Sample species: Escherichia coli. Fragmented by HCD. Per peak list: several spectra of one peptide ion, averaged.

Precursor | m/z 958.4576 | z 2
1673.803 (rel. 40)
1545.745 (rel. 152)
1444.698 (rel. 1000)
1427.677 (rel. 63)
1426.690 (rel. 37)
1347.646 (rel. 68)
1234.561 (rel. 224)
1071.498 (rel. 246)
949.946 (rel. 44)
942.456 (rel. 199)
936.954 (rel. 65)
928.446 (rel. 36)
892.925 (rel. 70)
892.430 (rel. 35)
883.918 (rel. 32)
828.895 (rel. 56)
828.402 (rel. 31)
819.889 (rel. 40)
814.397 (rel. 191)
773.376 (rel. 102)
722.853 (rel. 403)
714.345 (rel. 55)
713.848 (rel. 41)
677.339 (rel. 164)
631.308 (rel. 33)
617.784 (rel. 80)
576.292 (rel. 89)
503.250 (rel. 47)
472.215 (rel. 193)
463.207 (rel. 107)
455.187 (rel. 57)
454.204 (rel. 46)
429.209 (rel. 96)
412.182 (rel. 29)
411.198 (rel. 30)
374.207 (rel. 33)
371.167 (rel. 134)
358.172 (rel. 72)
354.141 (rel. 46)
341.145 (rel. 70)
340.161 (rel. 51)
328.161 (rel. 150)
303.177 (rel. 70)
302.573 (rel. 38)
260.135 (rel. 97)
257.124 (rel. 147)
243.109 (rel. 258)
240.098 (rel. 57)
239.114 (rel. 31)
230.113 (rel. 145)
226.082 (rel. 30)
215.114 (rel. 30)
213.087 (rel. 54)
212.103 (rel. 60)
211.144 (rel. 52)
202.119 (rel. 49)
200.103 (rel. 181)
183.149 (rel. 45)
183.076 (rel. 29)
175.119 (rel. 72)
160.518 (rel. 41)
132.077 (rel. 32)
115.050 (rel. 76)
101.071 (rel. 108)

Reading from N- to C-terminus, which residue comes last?
The residue is arginine (R).

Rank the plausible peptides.
(+43.01)-AQQTPLYEQHTLC(+57.02)GAR (0.99)

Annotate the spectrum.
| m/z | ion |
|---|---|
| 101.071 | imm Q |
| 115.050 | b1 |
| 175.119 | y1 |
| 183.149 | PL-CO internal |
| 202.119 | QT-CO internal |
| 211.144 | PL internal |
| 212.103 | QT-H2O internal |
| 215.114 | a2 |
| 226.082 | b2-NH3 |
| 230.113 | QT internal |
| 239.114 | HT internal |
| 243.109 | b2 |
| 257.124 | QQ internal |
| 303.177 | y3 |
| 340.161 | QQT-H2O internal |
| 354.141 | b3-NH3 |
| 358.172 | QQT internal |
| 371.167 | b3 |
| 374.207 | PLY internal |
| 454.204 | b4-H2O |
| 455.187 | b4-NH3 |
| 463.207 | y4 |
| 472.215 | b4 |
| 503.250 | PLYE internal |
| 576.292 | y5 |
| 617.784 | y10 2+ |
| 631.308 | PLYEQ internal |
| 677.339 | y6 |
| 713.848 | y12-H2O 2+ |
| 714.345 | y12-NH3 2+ |
| 722.853 | y12 2+ |
| 773.376 | y13 2+ |
| 814.397 | y7 |
| 828.895 | y14-NH3 2+ |
| 892.430 | y15-H2O 2+ |
| 892.925 | y15-NH3 2+ |
| 942.456 | y8 |
| 949.946 | precursor-NH3 2+ |
| 1071.498 | y9 |
| 1234.561 | y10 |
| 1347.646 | y11 |
| 1426.690 | y12-H2O |
| 1427.677 | y12-NH3 |
| 1444.698 | y12 |
| 1545.745 | y13 |
| 1673.803 | y14 |

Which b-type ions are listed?
b1, b2, b3 and b4.

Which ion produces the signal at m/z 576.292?
The signal at m/z 576.292 corresponds to y5, namely the last 5 residues (LCGAR), charge 1+.

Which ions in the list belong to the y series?
y1, y3, y4, y5, y6, y7, y8, y9, y10, y11, y12, y13 and y14.

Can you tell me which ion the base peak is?
It is y12 at m/z 1444.698: the last 12 residues (PLYEQHTLCGAR), charge 1+.